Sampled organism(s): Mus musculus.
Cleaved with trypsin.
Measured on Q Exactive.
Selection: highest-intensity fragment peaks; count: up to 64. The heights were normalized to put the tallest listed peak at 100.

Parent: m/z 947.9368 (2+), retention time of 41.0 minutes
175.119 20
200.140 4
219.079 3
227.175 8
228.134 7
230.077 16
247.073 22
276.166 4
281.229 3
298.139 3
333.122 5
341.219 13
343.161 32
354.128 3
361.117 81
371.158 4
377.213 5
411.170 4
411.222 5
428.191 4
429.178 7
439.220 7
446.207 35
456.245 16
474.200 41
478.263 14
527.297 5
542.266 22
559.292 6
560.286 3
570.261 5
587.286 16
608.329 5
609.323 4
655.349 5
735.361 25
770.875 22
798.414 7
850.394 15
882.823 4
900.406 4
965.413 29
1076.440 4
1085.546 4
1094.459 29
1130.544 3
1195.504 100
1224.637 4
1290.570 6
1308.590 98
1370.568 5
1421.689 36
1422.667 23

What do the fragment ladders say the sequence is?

The precursor appears at m/z 947.9368 with charge 2+; its neutral mass is 1893.859 Da.

With water plus a proton (19.018) as the starting point, the y ladder from the C-terminus reads:
y1 175.119: +156.101 = R
y2 276.166: +101.047 = T
y3 377.213: +101.047 = T
y4 478.263: +101.050 = T
y6 735.361: +257.098 = a gap that fits A + W, or C(+57.02) + P, or E + Q (order open)
y7 850.394: +115.033 = D
y8 965.413: +115.019 = D
y9 1094.459: +129.046 = E
y10 1195.504: +101.045 = T
y11 1308.590: +113.086 = L/I
y12 1421.689: +113.099 = L/I
Last y ion to whole peptide (MH+): 473.18 = an open gap

b series | from N-terminus | start H+ (1.007):
b2 247.073: +246.066 = a gap that fits D + M (order open)
b3 361.117: +114.044 = N
b4 474.200: +113.083 = L/I
b5 587.286: +113.086 = L/I

That gives {246.066}NLLLTEDD{257.098}TTTR; these steps do not settle the rest. Read L as L or I.

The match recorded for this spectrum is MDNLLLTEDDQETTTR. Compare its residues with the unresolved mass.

246.066 Da is MD, whose residues add up to 246.067.
257.098 Da is QE, whose residues add up to 257.101.
The whole peptide comes to 1893.863 Da, against 1893.859 measured.

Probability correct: 0.99
Labelled peaks: 1195.504 = y10; 1308.590 = y11; 361.117 = b3; 474.200 = b4; 1421.689 = y12; 446.207 = a4; 343.161 = int(DNL); 1094.459 = y9; 965.413 = y8; 735.361 = y6; 247.073 = b2; 175.119 = y1; 456.245 = int(DNLL); 587.286 = b5; 230.077 = int(DN); 850.394 = y7; 478.263 = y4; 341.219 = int(NLL); 227.175 = int(LL); 228.134 = int(NL); 559.292 = a5; 1290.570 = y11-H2O; 377.213 = y3; 570.261 = b5-NH3; 333.122 = a3; 276.166 = y2; 1076.440 = y9-H2O; 200.140 = int(NL-CO); 219.079 = a2